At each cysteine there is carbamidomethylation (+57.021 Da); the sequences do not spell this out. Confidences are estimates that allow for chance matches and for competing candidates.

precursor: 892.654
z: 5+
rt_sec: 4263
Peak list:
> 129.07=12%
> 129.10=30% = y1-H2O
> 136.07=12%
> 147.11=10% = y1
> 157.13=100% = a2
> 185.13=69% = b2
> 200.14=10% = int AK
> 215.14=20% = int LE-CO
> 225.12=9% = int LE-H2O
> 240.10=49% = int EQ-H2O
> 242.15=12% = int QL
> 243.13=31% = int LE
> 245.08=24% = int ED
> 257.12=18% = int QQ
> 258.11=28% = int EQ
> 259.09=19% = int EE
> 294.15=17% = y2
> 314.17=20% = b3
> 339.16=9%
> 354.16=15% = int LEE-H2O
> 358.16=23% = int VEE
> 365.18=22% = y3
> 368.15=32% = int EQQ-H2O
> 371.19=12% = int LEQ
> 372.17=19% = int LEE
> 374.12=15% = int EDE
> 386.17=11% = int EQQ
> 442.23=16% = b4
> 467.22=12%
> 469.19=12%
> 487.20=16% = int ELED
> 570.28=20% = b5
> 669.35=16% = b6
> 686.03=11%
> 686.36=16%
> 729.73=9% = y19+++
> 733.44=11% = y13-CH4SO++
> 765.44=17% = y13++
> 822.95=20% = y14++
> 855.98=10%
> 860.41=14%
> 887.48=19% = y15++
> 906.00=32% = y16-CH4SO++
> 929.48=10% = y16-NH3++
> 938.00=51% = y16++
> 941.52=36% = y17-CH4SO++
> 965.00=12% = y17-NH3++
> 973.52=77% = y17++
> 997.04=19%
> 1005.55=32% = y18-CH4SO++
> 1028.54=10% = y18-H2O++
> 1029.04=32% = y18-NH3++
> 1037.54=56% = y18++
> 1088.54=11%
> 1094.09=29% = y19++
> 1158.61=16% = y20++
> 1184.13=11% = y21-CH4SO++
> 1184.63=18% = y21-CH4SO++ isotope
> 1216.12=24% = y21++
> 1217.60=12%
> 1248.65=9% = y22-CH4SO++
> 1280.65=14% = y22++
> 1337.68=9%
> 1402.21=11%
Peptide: ALEQQVEEMKTQLEELEDELQATEDAKLRLEVNLQAM[Oxidation]K
P(correct): 90%
Modifications: oxidation on M37
Formula: C188H316N50O70S2
Monoisotopic mass: 4458.2146 Da
Matched intensity: 88%
Bonds covered: 18 of 37
Species: Homo sapiens

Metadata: organism=Homo sapiens. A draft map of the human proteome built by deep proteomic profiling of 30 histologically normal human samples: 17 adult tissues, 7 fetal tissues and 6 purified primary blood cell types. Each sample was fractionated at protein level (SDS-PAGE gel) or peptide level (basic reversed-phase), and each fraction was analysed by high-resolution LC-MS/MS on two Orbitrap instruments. Conditions of this sample: clinical group: histologically normal; time: fetal; material: heart; extract: basic reversed-phase peptide fractionation; method: basic reversed-phase fractionation, LTQ Orbitrap Elite; fraction: 03. Protease for the digest: trypsin. Tandem mass spectra were obtained by HCD.